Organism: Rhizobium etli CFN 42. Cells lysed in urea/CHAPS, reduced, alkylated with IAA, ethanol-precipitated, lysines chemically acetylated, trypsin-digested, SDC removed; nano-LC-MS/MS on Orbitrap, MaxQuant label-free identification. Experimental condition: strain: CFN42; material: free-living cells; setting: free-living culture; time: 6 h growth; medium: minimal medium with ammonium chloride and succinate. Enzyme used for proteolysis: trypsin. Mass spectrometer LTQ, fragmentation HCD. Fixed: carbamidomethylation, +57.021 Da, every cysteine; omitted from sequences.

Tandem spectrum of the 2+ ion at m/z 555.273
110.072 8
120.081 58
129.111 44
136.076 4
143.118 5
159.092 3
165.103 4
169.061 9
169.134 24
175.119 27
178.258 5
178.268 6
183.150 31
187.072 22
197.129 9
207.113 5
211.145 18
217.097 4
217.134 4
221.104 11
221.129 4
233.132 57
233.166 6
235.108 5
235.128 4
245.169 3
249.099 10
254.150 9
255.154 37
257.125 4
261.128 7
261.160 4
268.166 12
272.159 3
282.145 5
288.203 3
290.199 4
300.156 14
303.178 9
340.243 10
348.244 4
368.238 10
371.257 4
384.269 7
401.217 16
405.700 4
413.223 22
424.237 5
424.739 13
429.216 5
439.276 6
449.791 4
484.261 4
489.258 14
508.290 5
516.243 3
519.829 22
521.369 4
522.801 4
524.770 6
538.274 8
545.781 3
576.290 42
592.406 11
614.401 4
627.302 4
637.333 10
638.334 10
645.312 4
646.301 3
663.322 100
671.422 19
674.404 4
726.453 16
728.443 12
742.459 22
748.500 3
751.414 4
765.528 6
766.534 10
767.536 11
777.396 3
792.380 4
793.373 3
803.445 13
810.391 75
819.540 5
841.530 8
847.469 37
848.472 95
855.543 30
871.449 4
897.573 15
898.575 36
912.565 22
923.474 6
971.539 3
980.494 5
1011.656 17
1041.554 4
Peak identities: 175.119 = y1+ +R, 303.178 = y2+ +Q, 489.258 = y3+ +W, 576.290 = y4+ +S, 663.322 = y5+ +S, 810.391 = y6+ +F, 405.700 = y6++, 923.474 = y7+ +L, 980.494 = y8+ +G, 187.072 = b2+ +EG, 300.156 = b3+ +L, 645.312 = y5-H2O+, 646.301 = y5-NH3+, 792.380 = y6-H2O+, 169.061 = b2-H2O+, 282.145 = b3-H2O+, 429.216 = b4-H2O+, 516.243 = b5-H2O+, 272.159 = a3+, 120.081 = immonium F, 159.092 = immonium W
What it could be:
1. EGLFSSWQR (confident, 99%)
Bond coverage: 8 of 8 | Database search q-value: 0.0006 | Observed mass: 1108.531 Da | Residues the ladder does not order: none